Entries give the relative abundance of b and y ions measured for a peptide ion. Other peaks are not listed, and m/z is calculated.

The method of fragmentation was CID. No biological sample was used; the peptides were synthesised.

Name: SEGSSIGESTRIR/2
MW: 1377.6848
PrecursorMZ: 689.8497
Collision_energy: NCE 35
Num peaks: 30
217.082 3 b2
274.103 3 b3
288.203 4 y2
361.135 2 b4
381.217 1 y6²⁺
409.728 2 y7²⁺
444.304 2 y3
448.167 1 b5
466.270 4 y8²⁺
509.786 7 y9²⁺
545.352 3 y4
546.252 2 b11²⁺
553.302 3 y10²⁺
561.251 6 b6
581.812 100 y11²⁺
602.794 14 b12²⁺
618.273 1 b7
632.384 19 y5
646.334 6 y12²⁺
747.316 1 b8
761.426 2 y6
818.448 11 y7
834.348 1 b9
931.532 3 y8
935.395 1 b10
1018.564 3 y9
1091.496 9 b11
1105.596 1 y10
1162.617 1 y11
1204.580 16 b12

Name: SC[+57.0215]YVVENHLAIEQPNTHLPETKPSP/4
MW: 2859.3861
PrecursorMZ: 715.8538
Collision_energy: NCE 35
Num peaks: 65
203.103 1 y2
248.070 42 b2
265.153 1 y5²⁺
300.155 11 y3
329.674 2 y6²⁺
335.850 1 y9³⁺
369.533 2 y10³⁺
378.200 2 y7²⁺
407.547 1 y11³⁺
411.133 44 b3
428.250 3 y4
439.898 7 y12³⁺
482.584 15 y13³⁺
495.211 12 b8²⁺
503.272 5 y9²⁺
510.202 28 b4
525.599 2 y14³⁺
529.298 19 y5
553.796 3 y10²⁺
563.293 17 y15³⁺
587.271 31 b10²⁺
609.270 16 b5
610.817 12 y11²⁺
643.814 22 b11²⁺
658.341 7 y6
659.344 100 y12²⁺
664.979 21 b17³⁺
670.353 16 y18³⁺
702.674 30 b18³⁺
708.335 15 b12²⁺
708.367 15 y19³⁺
735.025 1 b19³⁺
738.313 5 b6
755.393 51 y7
772.364 18 b13²⁺
811.722 2 b21³⁺
844.436 92 y15²⁺
852.356 3 b7
854.420 1 b22³⁺
868.477 8 y8
871.782 16 y23³⁺
877.912 3 b15²⁺
879.955 80 y16²⁺
886.771 2 b23³⁺
915.782 5 b24³⁺
925.125 6 y24³⁺
928.436 1 b16²⁺
989.415 7 b8
996.965 5 b17²⁺
1005.026 6 y18²⁺
1005.536 7 y9
1053.507 2 b18²⁺
1102.499 3 b9
1106.584 6 y10
1173.536 18 b10
1176.103 3 y21²⁺
1217.079 4 b21²⁺
1220.627 1 y11
1286.620 5 b11
1307.169 1 y23²⁺
1317.680 3 y12
1373.169 1 b24²⁺
1415.662 1 b12
1445.738 1 y13
1543.721 1 b13

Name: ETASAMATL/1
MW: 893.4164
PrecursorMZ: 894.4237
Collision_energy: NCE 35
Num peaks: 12
302.135 1 b3
304.187 1 y3
389.167 4 b4
435.227 4 y4
460.204 5 b5
506.264 2 y5
591.244 17 b6
593.296 6 y6
662.281 43 b7
664.333 7 y7
763.329 100 b8
765.381 1 y8

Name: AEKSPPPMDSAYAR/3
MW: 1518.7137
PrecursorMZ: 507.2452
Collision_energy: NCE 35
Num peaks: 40
165.095 1 b3²⁺
175.119 5 y1
201.087 17 b2
205.113 1 y3²⁺
208.611 1 b4²⁺
240.632 2 y4²⁺
246.156 10 y2
257.137 3 b5²⁺
284.148 5 y5²⁺
305.663 40 b6²⁺
329.182 7 b3
341.661 13 y6²⁺
354.190 99 b7²⁺
407.182 2 y7²⁺
409.219 91 y3
416.214 10 b4
419.710 68 b8²⁺
455.708 24 y8²⁺
477.223 43 b9²⁺
480.257 36 y4
513.267 11 b5
520.740 24 b10²⁺
552.761 17 y10²⁺
556.258 54 b11²⁺
567.289 49 y5
596.277 11 y11²⁺
610.320 12 b6
637.790 12 b12²⁺
660.324 76 y12²⁺
673.308 7 b13²⁺
682.315 100 y6
707.372 1 b7
724.846 6 y13²⁺
813.356 22 y7
838.413 14 b8
910.409 20 y8
953.440 4 b9
1007.461 1 y9
1040.472 1 b10
1191.546 1 y11

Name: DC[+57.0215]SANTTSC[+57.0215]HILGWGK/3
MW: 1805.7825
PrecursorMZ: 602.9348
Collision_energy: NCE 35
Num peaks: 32
204.134 2 y2
224.121 1 y4²⁺
276.065 37 b2
337.205 1 y6²⁺
363.097 7 b3
390.214 3 y3
434.134 5 b4
447.235 7 y4
485.750 6 y8²⁺
529.266 25 y9²⁺
548.177 5 b5
560.319 15 y5
579.790 23 y10²⁺
624.243 3 b11²⁺
630.314 23 y11²⁺
649.225 3 b6
673.403 6 y6
680.785 4 b12²⁺
687.335 90 y12²⁺
709.295 3 b13²⁺
722.854 100 y13²⁺
750.272 6 b7
802.335 8 b14²⁺
810.462 4 y7
830.846 4 b15²⁺
846.385 3 y15²⁺
970.493 1 y8
997.335 1 b9
1057.525 6 y9
1158.572 1 y10
1259.620 1 y11
1417.583 1 b13

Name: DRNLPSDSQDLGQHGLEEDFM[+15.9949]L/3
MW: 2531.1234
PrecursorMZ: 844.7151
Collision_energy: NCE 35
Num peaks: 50
250.135 1 b4²⁺
272.135 1 b2
279.137 5 y2
342.177 1 b6²⁺
386.178 2 b3
399.691 1 b7²⁺
426.206 3 y3
443.207 1 b8²⁺
499.262 4 b4
507.236 1 b9²⁺
541.233 4 y4
553.745 1 y9²⁺
564.749 2 b10²⁺
596.315 1 b5
621.291 4 b11²⁺
646.285 10 y11²⁺
649.802 6 b12²⁺
670.275 6 y5
683.347 3 b6
702.827 14 y12²⁺
713.831 10 b13²⁺
760.340 4 y13²⁺
782.361 9 b14²⁺
798.374 5 b7
799.318 7 y6
810.872 6 b15²⁺
824.370 9 y14²⁺
867.414 17 b16²⁺
867.886 12 y15²⁺
885.406 2 b8
912.402 2 y7
925.399 1 y16²⁺
931.935 37 b17²⁺
969.423 1 y8
996.456 40 b18²⁺
1013.465 5 b9
1017.441 13 y18²⁺
1053.970 51 b19²⁺
1073.984 1 y19²⁺
1106.482 1 y9
1127.504 100 b20²⁺
1128.492 18 b10
1131.005 2 y20²⁺
1201.022 30 b21²⁺
1234.541 1 y10
1241.576 2 b11
1291.562 3 y11
1298.597 1 b12
1404.646 1 y12
1426.656 1 b13

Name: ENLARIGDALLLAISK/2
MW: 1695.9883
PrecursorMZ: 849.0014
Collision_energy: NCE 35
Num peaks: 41
244.093 1 b2
347.229 13 y3
357.177 3 b3
418.266 24 y4
428.214 2 b4
435.227 1 b8²⁺
470.746 9 b9²⁺
472.295 3 y9²⁺
527.288 25 b10²⁺
531.350 16 y5
557.348 2 y11²⁺
583.830 39 b11²⁺
584.315 31 b5
635.398 4 y12²⁺
640.372 30 b12²⁺
644.434 13 y6
670.917 5 y13²⁺
675.891 27 b13²⁺
697.399 13 b6
727.459 8 y14²⁺
732.433 12 b14²⁺
754.421 6 b7
757.518 7 y7
775.949 10 b15²⁺
784.480 47 y15²⁺
828.555 86 y8
869.448 100 b8
940.485 12 b9
943.582 3 y9
1000.604 10 y10
1053.569 32 b10
1113.688 11 y11
1166.653 45 b11
1269.789 2 y12
1279.737 45 b12
1340.826 1 y13
1350.774 58 b13
1453.910 1 y14
1463.858 51 b14
1550.890 13 b15
1567.953 1 y15